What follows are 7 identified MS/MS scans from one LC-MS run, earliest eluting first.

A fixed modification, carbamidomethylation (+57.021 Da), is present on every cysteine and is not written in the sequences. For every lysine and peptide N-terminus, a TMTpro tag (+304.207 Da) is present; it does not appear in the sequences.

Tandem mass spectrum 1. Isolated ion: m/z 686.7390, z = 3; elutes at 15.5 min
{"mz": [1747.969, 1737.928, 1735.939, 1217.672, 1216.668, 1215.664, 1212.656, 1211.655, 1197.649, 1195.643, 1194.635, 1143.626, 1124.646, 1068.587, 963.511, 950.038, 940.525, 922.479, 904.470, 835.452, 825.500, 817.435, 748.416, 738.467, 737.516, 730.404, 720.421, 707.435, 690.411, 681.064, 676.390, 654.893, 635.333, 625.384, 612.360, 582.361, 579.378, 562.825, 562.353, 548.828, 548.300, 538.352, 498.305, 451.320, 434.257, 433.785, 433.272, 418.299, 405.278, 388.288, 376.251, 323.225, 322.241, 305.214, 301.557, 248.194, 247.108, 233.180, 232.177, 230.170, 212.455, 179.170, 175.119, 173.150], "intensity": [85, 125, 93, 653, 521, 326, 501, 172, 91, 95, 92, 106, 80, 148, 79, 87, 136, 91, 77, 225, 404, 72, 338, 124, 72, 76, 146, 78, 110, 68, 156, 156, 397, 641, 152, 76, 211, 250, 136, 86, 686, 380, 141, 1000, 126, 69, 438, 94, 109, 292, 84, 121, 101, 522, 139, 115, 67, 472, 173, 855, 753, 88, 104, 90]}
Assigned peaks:
y_1	451.320
y_2	579.378
y_3	707.435
b_1	737.516
b_2++	433.785
b_3++	498.305
b_4	1124.646
b_4++	562.825
b_5++	612.360
b_6++	676.390
y_2-NH3	562.353
y_3-NH3	690.411
prec-NH3+++	681.064
whole tag	305.214
Peptide candidates:
* KEEEVQQQK: firm

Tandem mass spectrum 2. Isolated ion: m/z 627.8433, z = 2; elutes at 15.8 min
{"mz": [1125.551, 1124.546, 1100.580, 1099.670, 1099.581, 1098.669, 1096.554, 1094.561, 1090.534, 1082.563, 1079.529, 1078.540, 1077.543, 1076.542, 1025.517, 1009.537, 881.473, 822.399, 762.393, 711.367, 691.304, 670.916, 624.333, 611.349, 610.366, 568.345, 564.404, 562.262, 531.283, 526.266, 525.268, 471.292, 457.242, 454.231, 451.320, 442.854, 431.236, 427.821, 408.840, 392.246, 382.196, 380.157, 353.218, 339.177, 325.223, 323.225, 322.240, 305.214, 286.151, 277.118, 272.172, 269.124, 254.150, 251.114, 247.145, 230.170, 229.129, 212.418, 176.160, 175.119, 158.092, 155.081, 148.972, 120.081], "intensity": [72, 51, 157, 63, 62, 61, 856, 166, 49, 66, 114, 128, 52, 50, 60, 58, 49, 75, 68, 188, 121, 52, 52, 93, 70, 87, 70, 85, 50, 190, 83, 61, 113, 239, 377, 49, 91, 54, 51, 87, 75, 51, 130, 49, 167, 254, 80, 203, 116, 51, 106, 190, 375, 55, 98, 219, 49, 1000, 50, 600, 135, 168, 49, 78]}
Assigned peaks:
y_1	175.119
y_4	431.236
y_7	762.393
b_1	392.246
b_3	624.333
b_4	711.367
b_6	881.473
b_7	1009.537
y_1-NH3	158.092
y_2-NH3	229.129
whole tag	305.214
Peptide candidates:
* STMSIGQAR: firm

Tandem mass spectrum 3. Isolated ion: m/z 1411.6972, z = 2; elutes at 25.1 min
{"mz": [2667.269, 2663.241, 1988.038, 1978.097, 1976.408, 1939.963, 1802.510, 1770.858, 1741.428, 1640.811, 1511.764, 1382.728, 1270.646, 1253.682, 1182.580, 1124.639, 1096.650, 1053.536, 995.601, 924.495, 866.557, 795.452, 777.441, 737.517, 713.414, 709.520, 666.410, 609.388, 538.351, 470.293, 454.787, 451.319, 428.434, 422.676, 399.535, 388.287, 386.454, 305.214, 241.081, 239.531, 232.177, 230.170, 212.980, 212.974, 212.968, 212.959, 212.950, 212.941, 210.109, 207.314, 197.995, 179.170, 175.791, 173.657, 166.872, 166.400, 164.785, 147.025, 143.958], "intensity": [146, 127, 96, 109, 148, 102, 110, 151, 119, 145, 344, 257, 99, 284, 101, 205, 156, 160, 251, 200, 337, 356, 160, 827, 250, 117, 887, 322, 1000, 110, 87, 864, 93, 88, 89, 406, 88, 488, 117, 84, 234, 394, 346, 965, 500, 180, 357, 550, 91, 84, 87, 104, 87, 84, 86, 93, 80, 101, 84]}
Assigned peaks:
y_1	451.319
y_2	538.351
y_3	609.388
y_4	666.410
y_5	795.452
y_6	924.495
y_7	1053.536
y_8	1182.580
b_1	737.517
b_2	866.557
b_3	995.601
b_4	1124.639
b_5	1253.682
b_6	1382.728
b_7	1511.764
b_8	1640.811
y_5-H2O	777.441
a_1	709.520
a_4	1096.650
whole tag	305.214
Peptide candidates:
* KEEEEEEEEEEEGASK: firm

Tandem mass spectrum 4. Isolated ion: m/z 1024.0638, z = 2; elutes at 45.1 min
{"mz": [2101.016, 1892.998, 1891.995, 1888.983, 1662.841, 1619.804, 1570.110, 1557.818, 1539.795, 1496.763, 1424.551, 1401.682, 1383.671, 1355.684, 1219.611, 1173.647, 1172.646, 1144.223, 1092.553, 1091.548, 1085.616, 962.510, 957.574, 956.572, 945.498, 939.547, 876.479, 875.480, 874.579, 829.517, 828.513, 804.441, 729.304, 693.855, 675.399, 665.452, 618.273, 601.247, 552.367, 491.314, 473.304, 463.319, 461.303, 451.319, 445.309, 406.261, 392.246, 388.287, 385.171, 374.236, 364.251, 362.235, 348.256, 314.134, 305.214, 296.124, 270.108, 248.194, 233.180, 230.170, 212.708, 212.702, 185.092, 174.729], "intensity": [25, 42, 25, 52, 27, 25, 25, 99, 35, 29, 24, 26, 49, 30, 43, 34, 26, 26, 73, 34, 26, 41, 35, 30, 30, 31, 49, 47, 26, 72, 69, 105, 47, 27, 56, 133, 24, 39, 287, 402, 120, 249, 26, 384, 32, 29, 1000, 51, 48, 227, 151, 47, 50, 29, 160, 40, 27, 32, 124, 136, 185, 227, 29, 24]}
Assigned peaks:
y_1	451.319
y_2	552.367
y_3	665.452
y_4	828.513
y_5	956.572
y_6	1085.616
y_7	1172.646
b_1	392.246
b_2	491.314
b_4	675.399
b_5	804.441
b_6	875.480
b_7	962.510
b_8	1091.548
b_9	1219.611
y_5-NH3	939.547
y_11-NH3	1539.795
b_2-H2O	473.304
a_1	364.251
a_2	463.319
int PS	185.092
int PSE-H2O	296.124
int PSE	314.134
int PSEA	385.171
int PSEASE	601.247
whole tag	305.214
y_4 iso1	829.517
b_6 iso1	876.479
y_5 iso1	957.574
y_7 iso1	1173.647
Peptide candidates:
* SVPSEASEQYLTK: firm

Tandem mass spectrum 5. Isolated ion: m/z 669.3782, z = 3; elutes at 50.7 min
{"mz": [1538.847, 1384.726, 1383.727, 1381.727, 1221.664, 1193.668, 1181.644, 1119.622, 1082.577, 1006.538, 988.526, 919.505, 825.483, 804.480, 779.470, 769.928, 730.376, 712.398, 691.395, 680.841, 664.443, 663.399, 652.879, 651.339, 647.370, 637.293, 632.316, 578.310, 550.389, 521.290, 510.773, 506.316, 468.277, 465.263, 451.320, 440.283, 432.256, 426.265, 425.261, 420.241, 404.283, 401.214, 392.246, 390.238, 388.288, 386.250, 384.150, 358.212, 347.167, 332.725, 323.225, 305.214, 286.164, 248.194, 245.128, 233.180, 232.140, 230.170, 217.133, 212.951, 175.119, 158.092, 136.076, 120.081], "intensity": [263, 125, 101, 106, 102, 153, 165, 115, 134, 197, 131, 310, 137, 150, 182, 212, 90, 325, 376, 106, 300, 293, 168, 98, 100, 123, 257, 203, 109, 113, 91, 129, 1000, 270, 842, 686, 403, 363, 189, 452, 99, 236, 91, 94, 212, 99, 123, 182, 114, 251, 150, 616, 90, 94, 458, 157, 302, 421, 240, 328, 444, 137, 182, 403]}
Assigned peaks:
y_1	451.320
y_3	664.443
y_3++	332.725
y_4	779.470
y_4++	390.238
y_7	1082.577
y_8	1181.644
y_11	1538.847
y_11++	769.928
b_1	468.277
b_3	712.398
b_4	825.483
a_1	440.283
int PFI	358.212
immonium F	120.081
immonium Y	136.076
whole tag	305.214
Peptide candidates:
* YPFIVTSDDGRK: firm

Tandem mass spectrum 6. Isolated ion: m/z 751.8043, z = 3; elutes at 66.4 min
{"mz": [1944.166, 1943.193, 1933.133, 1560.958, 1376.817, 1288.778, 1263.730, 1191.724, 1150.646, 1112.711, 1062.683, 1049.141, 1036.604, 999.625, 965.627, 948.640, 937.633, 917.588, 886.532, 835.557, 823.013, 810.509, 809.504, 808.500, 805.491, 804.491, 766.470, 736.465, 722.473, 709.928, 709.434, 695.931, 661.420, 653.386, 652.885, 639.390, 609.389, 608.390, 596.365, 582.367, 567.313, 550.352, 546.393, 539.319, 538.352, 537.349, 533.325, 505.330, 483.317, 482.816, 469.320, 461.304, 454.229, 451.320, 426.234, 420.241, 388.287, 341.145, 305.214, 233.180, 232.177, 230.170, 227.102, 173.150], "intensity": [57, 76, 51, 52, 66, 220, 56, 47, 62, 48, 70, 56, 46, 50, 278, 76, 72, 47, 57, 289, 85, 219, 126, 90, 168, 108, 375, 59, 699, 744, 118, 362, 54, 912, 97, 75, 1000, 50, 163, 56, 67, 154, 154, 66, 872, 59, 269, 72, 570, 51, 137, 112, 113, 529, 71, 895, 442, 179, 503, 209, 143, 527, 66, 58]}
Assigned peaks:
y_1	451.320
y_2	538.352
y_3	609.389
y_4	722.473
y_5	835.557
y_6	948.640
y_9	1288.778
y_11++	917.588
b_1	420.241
b_2	533.325
b_3	965.627
b_3++	483.317
b_4	1062.683
b_5	1191.724
b_5++	596.365
b_6++	653.386
b_7++	709.928
b_8++	766.470
b_9++	823.013
a_2	505.330
a_3	937.633
int PE	227.102
int PEN	341.145
int PENL	454.229
int LK	546.393
int PENLL	567.313
whole tag	305.214
Peptide candidates:
* DLKPENLLLASK: firm

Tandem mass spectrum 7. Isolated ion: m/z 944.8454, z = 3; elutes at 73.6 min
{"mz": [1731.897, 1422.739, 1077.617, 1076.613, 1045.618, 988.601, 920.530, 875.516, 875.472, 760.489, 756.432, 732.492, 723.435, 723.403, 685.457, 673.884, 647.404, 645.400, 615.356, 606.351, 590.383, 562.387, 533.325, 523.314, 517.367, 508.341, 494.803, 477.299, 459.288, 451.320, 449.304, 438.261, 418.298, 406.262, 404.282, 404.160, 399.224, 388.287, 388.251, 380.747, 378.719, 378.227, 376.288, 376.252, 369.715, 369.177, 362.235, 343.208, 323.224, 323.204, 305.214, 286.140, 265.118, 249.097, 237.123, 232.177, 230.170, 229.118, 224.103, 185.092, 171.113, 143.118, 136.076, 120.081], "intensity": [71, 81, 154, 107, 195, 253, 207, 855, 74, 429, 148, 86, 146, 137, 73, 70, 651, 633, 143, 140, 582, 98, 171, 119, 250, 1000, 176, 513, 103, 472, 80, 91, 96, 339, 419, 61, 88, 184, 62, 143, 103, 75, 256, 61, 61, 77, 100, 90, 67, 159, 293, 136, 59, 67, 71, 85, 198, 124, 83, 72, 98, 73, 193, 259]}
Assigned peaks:
y_1	451.320
y_2	508.341
y_3	645.400
y_3++	323.204
y_5	920.530
y_7	1076.613
y_10	1422.739
b_1	406.262
b_2	477.299
b_3	590.383
b_4	647.404
b_5	760.489
b_6	875.516
b_7	988.601
b_8	1045.618
y_4-NH3	756.432
y_4-NH3++	378.719
b_2-H2O	459.288
a_2	449.304
a_3	562.387
a_5	732.492
int IG-CO	143.118
int IG	171.113
int ID	229.118
int TY-CO	237.123
int TY	265.118
int GID	286.140
int IGID	399.224
int SCVG	404.160
immonium F	120.081
immonium Y	136.076
whole tag	305.214
Peptide candidates:
* TAIGIDLGTTYSCVGVFQHGK: firm

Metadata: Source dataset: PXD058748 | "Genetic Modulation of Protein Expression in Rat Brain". This one is from Rattus norvegicus. The sample was digested using trypsin. Acquired on Orbitrap Fusion with HCD.